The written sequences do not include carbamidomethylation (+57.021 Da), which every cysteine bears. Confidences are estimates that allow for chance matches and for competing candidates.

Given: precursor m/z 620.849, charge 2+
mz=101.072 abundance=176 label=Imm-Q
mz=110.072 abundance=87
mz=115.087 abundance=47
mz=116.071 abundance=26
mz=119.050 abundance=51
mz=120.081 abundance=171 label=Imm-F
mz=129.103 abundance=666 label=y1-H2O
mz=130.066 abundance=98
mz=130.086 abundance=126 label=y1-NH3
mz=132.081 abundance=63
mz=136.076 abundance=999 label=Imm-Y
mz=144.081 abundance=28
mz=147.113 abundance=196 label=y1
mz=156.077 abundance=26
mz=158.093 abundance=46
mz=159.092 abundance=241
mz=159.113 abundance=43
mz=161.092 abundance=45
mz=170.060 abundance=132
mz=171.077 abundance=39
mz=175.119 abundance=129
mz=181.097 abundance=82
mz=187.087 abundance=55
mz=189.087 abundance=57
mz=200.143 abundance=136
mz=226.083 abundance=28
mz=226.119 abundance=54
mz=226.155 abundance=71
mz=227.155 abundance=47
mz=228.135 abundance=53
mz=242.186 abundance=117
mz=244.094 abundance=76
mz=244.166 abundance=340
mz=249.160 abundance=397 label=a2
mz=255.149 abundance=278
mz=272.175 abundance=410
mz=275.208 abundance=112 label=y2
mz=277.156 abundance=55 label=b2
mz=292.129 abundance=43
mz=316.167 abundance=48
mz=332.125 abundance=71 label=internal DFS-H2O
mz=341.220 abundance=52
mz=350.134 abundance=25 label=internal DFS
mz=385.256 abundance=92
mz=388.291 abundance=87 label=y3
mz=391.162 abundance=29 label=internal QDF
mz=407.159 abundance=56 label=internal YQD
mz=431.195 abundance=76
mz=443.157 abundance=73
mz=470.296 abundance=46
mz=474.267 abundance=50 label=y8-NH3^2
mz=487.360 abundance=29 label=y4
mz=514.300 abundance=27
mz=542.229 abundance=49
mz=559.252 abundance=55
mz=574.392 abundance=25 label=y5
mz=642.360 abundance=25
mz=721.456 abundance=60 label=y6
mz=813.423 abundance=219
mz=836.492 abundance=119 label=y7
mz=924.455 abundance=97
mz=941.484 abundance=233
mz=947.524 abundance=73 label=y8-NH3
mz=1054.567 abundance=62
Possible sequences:
1. LYQDFSVLKK [0.99]
PTMs: none
Formula: C59H93N13O16
Monoisotopic mass: 1239.6863 Da
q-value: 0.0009
Residues the ladder does not order: L1-Y2

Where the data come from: Cleavage enzyme: trypsin. Fragmentation was carried out by HCD, with Q Exactive as the instrument.